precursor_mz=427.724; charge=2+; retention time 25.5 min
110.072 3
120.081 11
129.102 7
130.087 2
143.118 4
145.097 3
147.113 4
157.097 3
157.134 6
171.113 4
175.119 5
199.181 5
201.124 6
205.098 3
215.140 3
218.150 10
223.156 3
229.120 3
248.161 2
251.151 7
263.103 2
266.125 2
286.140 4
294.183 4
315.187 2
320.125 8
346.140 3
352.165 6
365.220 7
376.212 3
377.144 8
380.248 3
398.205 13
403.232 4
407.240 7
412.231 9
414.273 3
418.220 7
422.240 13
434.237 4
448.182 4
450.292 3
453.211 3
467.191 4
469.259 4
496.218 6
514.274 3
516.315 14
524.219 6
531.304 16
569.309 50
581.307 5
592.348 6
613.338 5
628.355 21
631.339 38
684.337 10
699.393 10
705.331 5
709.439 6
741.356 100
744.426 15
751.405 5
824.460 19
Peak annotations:
- 741.356: y7
- 569.309: y5
- 422.240: y4
- 120.081: imm(F)
- 684.337: y6
- 218.150: y2
- 320.125: int GDF
- 377.144: int GDFG
- 129.102: y1-H2O
- 365.220: y3
- 201.124: y2-NH3
- 352.165: int FGF
- 467.191: int DFGF
- 171.113: b2
- 147.113: y1
- 143.118: a2
- 286.140: b3
- 205.098: int FG
- 130.087: y1-NH3
- 263.103: int DF
Top hit: LGDFGFAK [secure, 99%]
Molecular formula: C41H59N9O11; Share of listed intensity explained: 47%; Residues the ladder does not order: none
Likely co-fragmented peptide: GVAPLWGR, charge 2, m/z 428.25; its peaks: b2 157.097, y1 175.119, y3 418.220, y4 531.304, y5 628.355, y6 699.393

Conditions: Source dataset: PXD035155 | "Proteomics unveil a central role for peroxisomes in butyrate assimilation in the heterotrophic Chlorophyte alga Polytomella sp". The biological material was derived from Polytomella sp. SAG 198.80. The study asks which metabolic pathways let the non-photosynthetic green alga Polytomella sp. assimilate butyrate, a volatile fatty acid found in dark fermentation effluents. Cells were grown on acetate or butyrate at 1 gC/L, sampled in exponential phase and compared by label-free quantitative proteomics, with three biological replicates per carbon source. Proteins were proteolysed with trypsin. These spectra were measured on Q Exactive HF.